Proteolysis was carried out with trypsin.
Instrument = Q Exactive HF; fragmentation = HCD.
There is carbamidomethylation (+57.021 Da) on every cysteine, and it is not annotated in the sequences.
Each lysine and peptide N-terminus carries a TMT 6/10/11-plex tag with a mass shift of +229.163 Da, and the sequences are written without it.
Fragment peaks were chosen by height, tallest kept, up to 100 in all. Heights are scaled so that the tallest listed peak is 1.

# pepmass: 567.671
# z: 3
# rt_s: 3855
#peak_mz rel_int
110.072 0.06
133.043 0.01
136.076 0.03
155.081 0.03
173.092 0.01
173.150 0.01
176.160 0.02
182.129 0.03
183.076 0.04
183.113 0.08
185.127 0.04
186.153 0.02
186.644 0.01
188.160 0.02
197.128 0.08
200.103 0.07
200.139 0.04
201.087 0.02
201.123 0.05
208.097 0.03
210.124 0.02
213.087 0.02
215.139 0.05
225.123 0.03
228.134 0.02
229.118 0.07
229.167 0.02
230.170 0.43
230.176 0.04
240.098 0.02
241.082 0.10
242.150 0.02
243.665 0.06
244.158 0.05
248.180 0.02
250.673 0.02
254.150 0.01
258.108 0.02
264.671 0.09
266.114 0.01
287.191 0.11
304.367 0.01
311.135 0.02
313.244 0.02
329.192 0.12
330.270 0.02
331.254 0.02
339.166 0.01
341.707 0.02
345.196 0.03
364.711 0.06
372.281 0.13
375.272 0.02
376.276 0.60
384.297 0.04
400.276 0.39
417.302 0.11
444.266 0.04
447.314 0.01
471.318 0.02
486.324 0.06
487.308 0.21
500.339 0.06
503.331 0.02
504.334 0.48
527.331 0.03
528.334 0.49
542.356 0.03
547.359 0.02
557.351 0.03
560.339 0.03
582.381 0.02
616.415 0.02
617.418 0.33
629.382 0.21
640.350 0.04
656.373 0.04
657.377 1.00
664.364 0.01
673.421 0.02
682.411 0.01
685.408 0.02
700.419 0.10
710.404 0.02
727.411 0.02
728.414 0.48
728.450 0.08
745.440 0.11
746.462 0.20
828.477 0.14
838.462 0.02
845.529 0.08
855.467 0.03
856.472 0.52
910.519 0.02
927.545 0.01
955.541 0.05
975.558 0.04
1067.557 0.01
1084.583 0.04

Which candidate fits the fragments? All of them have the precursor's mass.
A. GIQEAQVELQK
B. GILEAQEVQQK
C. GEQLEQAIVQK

Best fit: A
Ion matches (b and y): 13 for A, 4 for B and 4 for C.

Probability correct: 0.99
Interpreted peaks:
  173.092 internal EA-28
  183.076 internal EA-18
  200.103 internal AQ
  200.139 internal QV-28
  201.087 internal EA
  201.123 internal VE-28
  228.134 internal QV
  229.118 internal VE
  230.170 whole tag
  240.098 internal QE-18
  242.150 internal IQ
  244.158 y_2-17^2
  258.108 internal QE
  287.191 b_1
  372.281 a_2
  376.276 y_1
  400.276 b_2
  486.324 y_2-18
  487.308 y_2-17
  500.339 a_3
  504.334 y_2
  528.334 b_3
  617.418 y_3
  629.382 a_4
  640.350 b_4-17
  657.377 b_4
  700.419 a_5
  710.404 b_5-18
  728.414 b_5
  728.450 y_4-18
  746.462 y_4
  828.477 a_6
  838.462 b_6-18
  845.529 y_5
  856.472 b_6
  927.545 a_7
  955.541 b_7
  1067.557 b_8-17
  1084.583 b_8